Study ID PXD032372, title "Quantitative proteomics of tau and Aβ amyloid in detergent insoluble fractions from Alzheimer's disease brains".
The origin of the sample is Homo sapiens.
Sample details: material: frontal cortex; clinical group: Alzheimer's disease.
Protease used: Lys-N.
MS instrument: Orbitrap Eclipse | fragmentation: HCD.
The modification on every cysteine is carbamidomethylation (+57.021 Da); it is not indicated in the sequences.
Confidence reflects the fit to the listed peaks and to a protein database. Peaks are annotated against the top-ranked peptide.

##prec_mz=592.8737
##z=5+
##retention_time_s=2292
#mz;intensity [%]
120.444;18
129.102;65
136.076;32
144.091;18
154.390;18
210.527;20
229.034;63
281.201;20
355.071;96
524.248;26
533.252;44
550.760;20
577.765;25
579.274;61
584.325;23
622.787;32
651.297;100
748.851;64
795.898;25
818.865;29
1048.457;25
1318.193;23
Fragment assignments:
550.760: y11^2
579.274: y12^2 +G
622.787: y13^2 +S
651.297: y14^2 +G
533.252: b12^2
524.248: b12-18^2
136.076: immonium Y
Candidate sequences:
1. KGGSFGGRSSGSPYGGGYGSGGGSGGYGSRRF (prob. 0.60)
Measured neutral mass: 2959.332 Da